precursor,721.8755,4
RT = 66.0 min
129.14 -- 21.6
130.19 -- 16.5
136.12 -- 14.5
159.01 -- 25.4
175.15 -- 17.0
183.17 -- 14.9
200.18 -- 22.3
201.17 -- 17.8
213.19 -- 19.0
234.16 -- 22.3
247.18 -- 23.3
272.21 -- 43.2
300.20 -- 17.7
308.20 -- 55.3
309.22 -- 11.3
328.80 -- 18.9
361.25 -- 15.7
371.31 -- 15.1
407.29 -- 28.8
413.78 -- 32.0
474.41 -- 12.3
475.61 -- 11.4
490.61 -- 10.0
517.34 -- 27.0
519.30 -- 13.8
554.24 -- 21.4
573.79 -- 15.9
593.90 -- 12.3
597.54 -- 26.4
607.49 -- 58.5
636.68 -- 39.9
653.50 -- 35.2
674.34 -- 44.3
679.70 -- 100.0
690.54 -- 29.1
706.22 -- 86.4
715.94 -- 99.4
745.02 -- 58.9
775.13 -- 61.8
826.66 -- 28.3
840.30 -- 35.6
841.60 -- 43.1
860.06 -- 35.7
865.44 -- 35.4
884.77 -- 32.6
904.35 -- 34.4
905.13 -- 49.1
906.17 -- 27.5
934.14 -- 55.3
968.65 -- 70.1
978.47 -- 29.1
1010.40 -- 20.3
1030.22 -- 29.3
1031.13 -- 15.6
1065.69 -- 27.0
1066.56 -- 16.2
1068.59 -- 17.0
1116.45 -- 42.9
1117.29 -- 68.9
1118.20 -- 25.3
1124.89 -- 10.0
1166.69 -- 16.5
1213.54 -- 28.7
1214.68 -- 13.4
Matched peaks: 234.16 y2, 519.30 y4, 328.80 y5^2, 826.66 y7, 413.78 y7^2, 1068.59 y9, 706.22 y12^2, 775.13 y13^2, 517.34 y13^3, 840.30 y14^2, 904.35 y15^2, 636.68 y16^3, 1010.40 y17^2, 674.34 y17^3, 1116.45 y19^2, 745.02 y19^3, 860.06 y22^3, 308.20 b3, 407.29 b4, 554.24 b5, 653.50 b6, 865.44 b8, 978.47 b9, 1030.22 b18^2, 1065.69 b19^2, 841.60 b22^3, 884.77 b23^3, 129.14 y1-H2O
Putative peptide: GLHVM[Oxidation]VPDIVQMHIETLEAVHRESK
Confidence: 99%
Close rivals: -
Molecular formula: C125H206N36O38S2; Precursor mass error: -0.2 ppm; Explained intensity: 48%; Bonds covered: 17 of 24; Taxon: Mus musculus; Measured neutral mass: 2883.473 Da; Stretches of unproven order: G1-H3, P7-D8, I14-T16, L17-E18, S24-K25

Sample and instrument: The sample was sourced from Mus musculus. The sample: strain: Swiss; material: brain synaptic membrane fraction; time: postnatal day 15. Enzyme: trypsin. Peptides were fragmented with HCD and the spectra were recorded on Orbitrap Fusion. Fragments were measured at unit resolution, so match them within 0.5 m/z.